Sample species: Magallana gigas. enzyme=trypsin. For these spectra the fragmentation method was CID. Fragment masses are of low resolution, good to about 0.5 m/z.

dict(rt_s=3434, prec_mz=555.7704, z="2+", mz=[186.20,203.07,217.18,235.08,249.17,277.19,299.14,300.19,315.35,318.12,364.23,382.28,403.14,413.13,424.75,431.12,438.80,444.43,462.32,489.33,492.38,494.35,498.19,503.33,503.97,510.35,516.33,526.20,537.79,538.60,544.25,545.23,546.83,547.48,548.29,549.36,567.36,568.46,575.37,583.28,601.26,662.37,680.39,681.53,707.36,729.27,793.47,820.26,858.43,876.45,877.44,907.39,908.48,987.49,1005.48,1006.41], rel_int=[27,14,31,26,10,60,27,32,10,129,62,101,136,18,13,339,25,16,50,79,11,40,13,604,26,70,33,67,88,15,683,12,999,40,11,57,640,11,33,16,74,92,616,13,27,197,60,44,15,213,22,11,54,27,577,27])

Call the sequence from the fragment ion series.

Neutral mass 1109.526 Da (precursor m/z 555.7704, 2+).

For the y series, read from the C-terminus and start from water plus a proton (19.018):
y2 235.08: +216.06 = possibly C + L/I, or D + T, or E + S (order not shown)
y3 382.28: +147.20 = F
y4 510.35: +128.07 = K/Q
y5 567.36: +57.01 = G
y6 680.39: +113.03 = L/I
y7 793.47: +113.08 = L/I
y8 908.48: +115.01 = D
Last y ion to MH+: 202.05 = possibly A + M, or C + V, or D + S, or T + T (order not shown)

b fragments, read from the N-terminus, starting with one proton (1.007):
b2 203.07: +202.06 = possibly A + M, or C + V, or D + S, or T + T (order not shown)
b3 318.12: +115.05 = D
b4 431.12: +113.00 = L/I
b5 544.25: +113.13 = L/I
b6 601.26: +57.01 = G
b7 729.27: +128.01 = K/Q
b8 876.45: +147.18 = F
b9 1005.48: +129.03 = E
Step from the final b ion to the whole peptide (MH+ - H2O): 87.04 = S

The steps fix <202.06>DLLG(K/Q)FES, where a mass stands for residues that they leave open. Leu and Ile weigh the same, so both are written L.

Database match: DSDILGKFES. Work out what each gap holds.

- DS: calculated 202.059, observed 202.06
Peptide mass: 1109.524 Da (calculated).

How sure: almost certain, 99%
Ion assignments:
- b2, 203.07
- y2-H2O, 217.18
- y2, 235.08
- b3-H2O, 300.19
- b3, 318.12
- y3-H2O, 364.23
- y3, 382.28
- a4, 403.14
- b4-H2O, 413.13
- b4, 431.12
- b9++, 503.33
- y4, 510.35
- a5, 516.33
- b5-H2O, 526.20
- b5, 544.25
- b5 M+1, 545.23
- prec-H2O++, 546.83
- y5-H2O, 549.36
- y5, 567.36
- y5 M+1, 568.46
- b6-H2O, 583.28
- b6, 601.26
- y6-H2O, 662.37
- y6, 680.39
- y6 M+1, 681.53
- b7, 729.27
- y7, 793.47
- b8-H2O, 858.43
- b8, 876.45
- b8 M+1, 877.44
- y8, 908.48
- b9-H2O, 987.49
- b9, 1005.48
- b9 M+1, 1006.41